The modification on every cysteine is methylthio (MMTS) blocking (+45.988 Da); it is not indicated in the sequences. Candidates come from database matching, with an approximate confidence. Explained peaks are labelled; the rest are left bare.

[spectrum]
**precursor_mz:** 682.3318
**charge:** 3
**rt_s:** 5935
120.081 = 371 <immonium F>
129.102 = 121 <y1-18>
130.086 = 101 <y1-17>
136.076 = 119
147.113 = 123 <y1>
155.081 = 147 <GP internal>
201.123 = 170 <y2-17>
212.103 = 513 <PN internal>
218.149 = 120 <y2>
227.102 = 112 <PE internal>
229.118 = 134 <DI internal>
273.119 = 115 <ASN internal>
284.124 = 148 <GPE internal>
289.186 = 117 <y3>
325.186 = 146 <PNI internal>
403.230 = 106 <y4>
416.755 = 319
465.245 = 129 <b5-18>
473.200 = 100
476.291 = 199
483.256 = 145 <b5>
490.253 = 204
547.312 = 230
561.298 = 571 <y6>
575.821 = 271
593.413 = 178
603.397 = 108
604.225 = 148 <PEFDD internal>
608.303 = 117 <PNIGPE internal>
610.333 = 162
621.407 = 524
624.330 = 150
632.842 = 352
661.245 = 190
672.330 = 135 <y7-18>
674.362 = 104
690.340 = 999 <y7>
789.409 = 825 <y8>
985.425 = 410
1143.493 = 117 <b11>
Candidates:
1. GTPNIGPEFDDIVEASNAAK (very strong)
Calculated mass: 2043.9749 Da | Bond coverage: 9 of 19 | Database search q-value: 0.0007

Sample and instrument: In terms of species, the sample is from Marchantia polymorpha. Enzyme used for proteolysis: trypsin. Instrument: Orbitrap Exploris 480 (fragmentation by HCD).